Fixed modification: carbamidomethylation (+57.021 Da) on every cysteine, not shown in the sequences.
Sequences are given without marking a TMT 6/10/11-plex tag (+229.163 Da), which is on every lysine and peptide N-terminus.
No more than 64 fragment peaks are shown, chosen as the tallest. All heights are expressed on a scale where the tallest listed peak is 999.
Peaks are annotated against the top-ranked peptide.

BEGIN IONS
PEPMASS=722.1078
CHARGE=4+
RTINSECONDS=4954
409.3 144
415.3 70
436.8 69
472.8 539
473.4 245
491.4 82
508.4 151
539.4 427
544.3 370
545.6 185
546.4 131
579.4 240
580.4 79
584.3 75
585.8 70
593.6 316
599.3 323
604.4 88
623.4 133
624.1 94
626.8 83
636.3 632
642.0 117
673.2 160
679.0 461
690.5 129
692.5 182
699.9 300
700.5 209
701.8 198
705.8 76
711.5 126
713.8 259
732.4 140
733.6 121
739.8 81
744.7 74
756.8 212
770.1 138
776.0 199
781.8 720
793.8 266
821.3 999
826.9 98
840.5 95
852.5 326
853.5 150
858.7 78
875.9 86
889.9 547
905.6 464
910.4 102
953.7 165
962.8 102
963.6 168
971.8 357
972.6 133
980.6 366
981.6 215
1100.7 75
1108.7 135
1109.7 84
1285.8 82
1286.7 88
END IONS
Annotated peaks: y3 +FSR 409.3, y4 +V 508.4, y5 +A 579.4, y6 +L 692.5, y7 +C 852.5, y8 +Q 980.6, y9 +Q 1108.7, y10^2+ +H 623.4, y12^2+ +LE 744.7, y14^2+ +VE 858.7, y16^2+ +PE 971.8, y19^3+ +ERD 781.8, b2 +QG 415.3, b3 +E 544.3, b6^2+ +ERD 472.8, b8^2+ +PE 585.8, b10^2+ +VE 699.9, b11^2+ +L 756.8, b12^2+ +E 821.3, b13^2+ +H 889.9, b13^3+ 593.6, b14^2+ +Q 953.7, b14^3+ 636.3, b17^3+ +QCL 770.1, b15^3+ or y11-H2O^2+ 679.0, y5 isotope 580.4, y7 isotope 853.5, y8 isotope 981.6, y9 isotope 1109.7
Putative peptide: QGEERDPEVELEHQQCLAVFSR, 0.99
Modified residues: only the fixed ones; Calculated monoisotopic mass: 2884.3977 Da; Mass error: +1.5 ppm; Cleavages seen: 14 of 21; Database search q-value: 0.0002; Organism: Homo sapiens; Order not shown by the fragments: Q1-G2, E4-D6, P7-E8, V9-E10, F20-R22

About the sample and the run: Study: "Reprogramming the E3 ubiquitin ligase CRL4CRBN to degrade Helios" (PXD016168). Organism of origin: Homo sapiens. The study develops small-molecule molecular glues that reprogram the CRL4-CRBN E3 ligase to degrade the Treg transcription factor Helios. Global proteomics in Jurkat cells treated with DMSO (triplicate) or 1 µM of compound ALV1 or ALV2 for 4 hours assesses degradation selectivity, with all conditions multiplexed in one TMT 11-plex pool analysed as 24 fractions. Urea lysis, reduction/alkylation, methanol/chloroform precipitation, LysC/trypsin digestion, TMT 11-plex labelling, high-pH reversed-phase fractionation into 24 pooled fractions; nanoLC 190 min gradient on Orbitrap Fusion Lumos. Conditions of this sample: run type: fraction series; strain: Jurkat; material: cells; health: T-cell acute lymphoblastic leukemia cell line; time: 4 hours; tmt channels: vehicle (DMSO) x3, ALV1 1 µM, ALV2 1 µM; fraction: 18. Proteins were cut into peptides with trypsin. Instrument: Orbitrap Fusion Lumos; fragmentation: CID. Fragments were measured at unit resolution, so match them within 0.5 m/z.